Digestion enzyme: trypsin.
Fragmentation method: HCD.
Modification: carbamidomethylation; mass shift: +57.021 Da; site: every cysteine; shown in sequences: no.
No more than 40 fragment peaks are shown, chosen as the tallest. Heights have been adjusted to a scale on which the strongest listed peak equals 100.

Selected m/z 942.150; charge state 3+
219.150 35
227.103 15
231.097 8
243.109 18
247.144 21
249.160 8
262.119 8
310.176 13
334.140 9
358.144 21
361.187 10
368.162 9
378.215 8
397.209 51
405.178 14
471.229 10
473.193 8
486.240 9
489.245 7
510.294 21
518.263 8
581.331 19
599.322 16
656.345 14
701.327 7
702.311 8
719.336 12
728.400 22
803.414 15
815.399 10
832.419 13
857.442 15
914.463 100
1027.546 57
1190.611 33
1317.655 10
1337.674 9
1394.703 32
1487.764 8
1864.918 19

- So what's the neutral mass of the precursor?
  Multiplying (m/z − 1.00728) by 3 gives a neutral mass of 2823.428 Da.

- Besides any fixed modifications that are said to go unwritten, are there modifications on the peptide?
  No.

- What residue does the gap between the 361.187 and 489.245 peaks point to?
  For a gap of 128.058, the match is glutamine (Q), with residue mass 128.059.

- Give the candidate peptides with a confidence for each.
  1) VFNQTEIKPEMIGFYLGEFAISYK, probability 0.99

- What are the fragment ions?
  219.150 (a2), 227.103 (internal PE), 231.097 (internal TE), 243.109 (internal NQ), 247.144 (b2), 262.119 (internal FN), 310.176 (y2), 334.140 (internal GEF), 358.144 (internal PEM), 361.187 (b3), 368.162 (internal GFY), 397.209 (y3), 405.178 (internal GEFA), 471.229 (internal PEMI), 486.240 (internal KPEM), 489.245 (b4), 510.294 (y4), 581.331 (y5), 701.327 (b6-H2O), 702.311 (b6-NH3), 719.336 (b6), 728.400 (y6), 815.399 (b7-NH3), 832.419 (b7), 857.442 (y7), 914.463 (y8), 1027.546 (y9), 1190.611 (y10), 1317.655 (b11), 1337.674 (y11), 1394.703 (y12), 1487.764 (b13), 1864.918 (y16)

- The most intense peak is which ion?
  The peak at m/z 914.463 belongs to y8, i.e. the last 8 residues (GEFAISYK), charge 1+.

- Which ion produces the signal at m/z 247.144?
  At m/z 247.144: b2, corresponding to the first 2 residues (VF), charge 1+.